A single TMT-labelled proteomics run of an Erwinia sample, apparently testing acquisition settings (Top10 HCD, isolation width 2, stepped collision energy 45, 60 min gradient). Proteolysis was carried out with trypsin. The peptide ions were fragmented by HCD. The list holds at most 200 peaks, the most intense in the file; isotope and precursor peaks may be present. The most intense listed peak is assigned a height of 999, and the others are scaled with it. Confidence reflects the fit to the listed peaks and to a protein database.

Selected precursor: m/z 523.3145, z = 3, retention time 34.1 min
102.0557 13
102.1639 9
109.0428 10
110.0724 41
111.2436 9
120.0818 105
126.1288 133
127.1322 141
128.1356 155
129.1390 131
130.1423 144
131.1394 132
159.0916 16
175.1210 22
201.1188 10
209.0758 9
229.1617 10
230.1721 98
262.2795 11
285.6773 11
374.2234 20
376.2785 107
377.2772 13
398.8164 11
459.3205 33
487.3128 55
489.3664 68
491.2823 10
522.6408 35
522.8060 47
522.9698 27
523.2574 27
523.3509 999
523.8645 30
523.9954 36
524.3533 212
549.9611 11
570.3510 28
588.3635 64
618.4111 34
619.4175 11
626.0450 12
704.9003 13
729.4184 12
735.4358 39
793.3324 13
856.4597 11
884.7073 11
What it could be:
#1 [+229.1629]-SGITFSQELK[+229.1629] - 99%
Molecular formula: C65[13C]8H120N14[15N]2O21; Observed mass: 1566.922 Da
Assignments: y1+ (376.28), y2+ (489.37), y3+ (618.41), b2+ (374.22), b3+ (487.31), b4+ (588.36), b5+ (735.44), b4-H2O+ (570.35), a3+ (459.32), imm E (102.06), imm F (120.08), tag ion (230.17), reporter ion (126.13), reporter ion (127.13), reporter ion (128.14), reporter ion (129.14), reporter ion (130.14), reporter ion (131.14), y3+ isotope (619.42)